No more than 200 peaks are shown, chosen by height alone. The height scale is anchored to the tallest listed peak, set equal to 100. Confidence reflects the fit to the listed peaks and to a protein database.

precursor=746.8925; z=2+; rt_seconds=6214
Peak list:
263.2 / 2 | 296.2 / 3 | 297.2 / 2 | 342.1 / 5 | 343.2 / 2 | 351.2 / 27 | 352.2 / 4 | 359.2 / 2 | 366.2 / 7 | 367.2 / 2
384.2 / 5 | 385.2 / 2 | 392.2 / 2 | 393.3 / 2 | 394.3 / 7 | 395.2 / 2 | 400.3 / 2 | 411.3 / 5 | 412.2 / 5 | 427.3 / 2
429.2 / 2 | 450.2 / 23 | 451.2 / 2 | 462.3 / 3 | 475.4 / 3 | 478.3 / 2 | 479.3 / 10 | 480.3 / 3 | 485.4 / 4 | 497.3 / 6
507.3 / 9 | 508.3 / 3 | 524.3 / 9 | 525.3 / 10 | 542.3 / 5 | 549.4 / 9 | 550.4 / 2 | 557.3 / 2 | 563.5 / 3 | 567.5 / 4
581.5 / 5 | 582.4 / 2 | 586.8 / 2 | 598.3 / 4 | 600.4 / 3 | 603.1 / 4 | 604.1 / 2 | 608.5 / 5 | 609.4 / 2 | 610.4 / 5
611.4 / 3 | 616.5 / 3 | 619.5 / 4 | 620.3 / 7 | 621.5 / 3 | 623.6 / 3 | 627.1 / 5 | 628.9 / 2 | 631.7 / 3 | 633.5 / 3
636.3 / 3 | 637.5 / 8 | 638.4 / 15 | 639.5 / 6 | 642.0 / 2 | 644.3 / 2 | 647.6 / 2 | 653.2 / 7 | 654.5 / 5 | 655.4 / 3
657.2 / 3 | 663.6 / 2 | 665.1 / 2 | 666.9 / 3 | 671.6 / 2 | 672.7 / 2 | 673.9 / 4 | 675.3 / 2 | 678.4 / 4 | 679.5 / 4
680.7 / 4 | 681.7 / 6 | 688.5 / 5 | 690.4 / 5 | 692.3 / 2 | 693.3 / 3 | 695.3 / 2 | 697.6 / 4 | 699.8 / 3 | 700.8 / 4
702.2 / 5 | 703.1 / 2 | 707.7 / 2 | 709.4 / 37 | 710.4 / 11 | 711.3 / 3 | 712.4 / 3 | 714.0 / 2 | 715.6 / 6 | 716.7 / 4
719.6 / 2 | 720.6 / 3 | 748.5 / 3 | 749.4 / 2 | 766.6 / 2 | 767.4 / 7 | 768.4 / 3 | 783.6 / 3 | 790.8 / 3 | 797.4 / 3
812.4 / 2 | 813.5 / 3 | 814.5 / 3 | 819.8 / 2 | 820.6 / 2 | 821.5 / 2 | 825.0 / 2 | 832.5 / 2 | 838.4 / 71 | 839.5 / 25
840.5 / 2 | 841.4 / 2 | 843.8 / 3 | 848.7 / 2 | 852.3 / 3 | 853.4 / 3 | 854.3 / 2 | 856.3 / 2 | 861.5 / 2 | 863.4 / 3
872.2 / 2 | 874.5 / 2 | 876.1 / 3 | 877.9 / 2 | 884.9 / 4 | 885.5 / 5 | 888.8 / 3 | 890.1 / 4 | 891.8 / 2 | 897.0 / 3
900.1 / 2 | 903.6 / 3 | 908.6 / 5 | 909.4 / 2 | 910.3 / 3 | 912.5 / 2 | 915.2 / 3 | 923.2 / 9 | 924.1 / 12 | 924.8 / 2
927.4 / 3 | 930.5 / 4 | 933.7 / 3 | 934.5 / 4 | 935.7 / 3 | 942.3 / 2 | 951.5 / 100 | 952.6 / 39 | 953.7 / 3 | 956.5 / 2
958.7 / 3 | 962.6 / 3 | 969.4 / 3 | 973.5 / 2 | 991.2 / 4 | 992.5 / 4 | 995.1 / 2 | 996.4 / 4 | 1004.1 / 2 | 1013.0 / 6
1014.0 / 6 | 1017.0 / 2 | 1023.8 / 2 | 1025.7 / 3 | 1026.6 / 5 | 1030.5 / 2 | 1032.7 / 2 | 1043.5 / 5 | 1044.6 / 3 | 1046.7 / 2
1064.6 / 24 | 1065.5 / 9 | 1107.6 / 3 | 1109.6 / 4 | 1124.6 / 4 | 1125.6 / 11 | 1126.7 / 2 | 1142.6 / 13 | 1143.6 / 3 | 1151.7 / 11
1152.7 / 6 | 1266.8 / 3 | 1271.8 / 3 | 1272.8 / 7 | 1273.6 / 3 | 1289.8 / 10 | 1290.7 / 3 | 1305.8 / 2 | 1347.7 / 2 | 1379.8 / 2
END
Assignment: LGGNSLLEC[Carbamidomethyl]VVFGK (high, 99%)
Theoretical neutral mass: 1491.7756 Da
Error: -3.4 ppm
Bond coverage: 9 of 13
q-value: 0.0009
Precursor neutral mass: 1491.770 Da
Order not shown by the fragments: L1-N4, G13-K14
Fragment matches: y8 at 951.5; y7 at 838.4; y8+i at 952.6; y6 at 709.4; y3 at 351.2; y7+i at 839.5; y9 at 1064.6; y4 at 450.2; b7-NH3 at 638.4; b11 at 1142.6; y6+i at 710.4; y10 at 1151.7; b11-NH3 at 1125.6; b12 at 1289.8; b6-NH3 at 525.3; b6-H2O at 524.3; y9+i at 1065.5; y5 at 549.4; b7-H2O at 637.5; b8-NH3 at 767.4; b7-NH3+i at 639.5; y10+i at 1152.7; b4 at 342.1; b10 at 1043.5; b6 at 542.3; b11-H2O at 1124.6; y3+i at 352.2; y8-NH3 at 934.5; b9-NH3 at 927.4; b10+i at 1044.6; b8-NH3+i at 768.4; b11+i at 1143.6; b12+i at 1290.7; y8-NH3+i at 935.7; b5 at 429.2; y4+i at 451.2; b11-NH3+i at 1126.7; y5+i at 550.4

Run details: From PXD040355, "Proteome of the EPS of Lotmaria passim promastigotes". The sample: organism: Lotmaria passim; material: extracellular polymeric substances with extracellular vesicles from promastigotes; time: late-log phase; extract: 100,000 x g ultracentrifugation pellet, in-gel trypsin digest. Cleaved with trypsin. Mass spectrometer LTQ Orbitrap Velos, fragmentation CID. MS2 resolution: low (0.5 m/z tolerance).